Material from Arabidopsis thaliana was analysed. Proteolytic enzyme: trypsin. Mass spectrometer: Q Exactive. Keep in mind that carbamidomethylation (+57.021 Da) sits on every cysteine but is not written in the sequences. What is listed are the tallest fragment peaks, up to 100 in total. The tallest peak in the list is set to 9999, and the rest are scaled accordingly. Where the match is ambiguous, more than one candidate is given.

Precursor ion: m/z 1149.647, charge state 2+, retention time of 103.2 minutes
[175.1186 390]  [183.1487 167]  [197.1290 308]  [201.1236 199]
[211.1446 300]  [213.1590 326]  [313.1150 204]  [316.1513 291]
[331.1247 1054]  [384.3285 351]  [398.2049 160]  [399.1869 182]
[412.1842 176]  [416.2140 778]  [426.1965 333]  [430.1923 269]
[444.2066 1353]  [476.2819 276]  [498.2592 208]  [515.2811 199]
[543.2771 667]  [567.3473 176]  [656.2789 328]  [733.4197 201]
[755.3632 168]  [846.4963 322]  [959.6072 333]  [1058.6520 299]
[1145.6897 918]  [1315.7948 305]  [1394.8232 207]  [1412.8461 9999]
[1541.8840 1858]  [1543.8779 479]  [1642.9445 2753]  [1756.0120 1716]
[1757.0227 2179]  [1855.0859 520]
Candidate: GASDIVLTEPGLSVIISAVLTSR
Match probability: 0.99
Molecular formula: C101H176N26O34
Bonds covered: 13 of 22
Order not shown by the fragments: G1-D4, G11-L12, V14-I15, S17-V19, L20-S22
What each peak is:
y14 1412.8461
y16 1642.9445
y17 isotope 1757.0227
y15 1541.8840
y17 1756.0120
b5 444.2066
b4 331.1247
y11 1145.6897
a5 416.2140
b6 543.2771
y18 1855.0859
y1 175.1186
b5-H2O 426.1965
internal IV 213.1590
y8 846.4963
y13 1315.7948
y10 1058.6520
internal SDI 316.1513
y4 476.2819
y14-H2O 1394.8232
b4-H2O 313.1150
y7 733.4197
internal LS 201.1236
a6 515.2811
internal PGLSVI 567.3473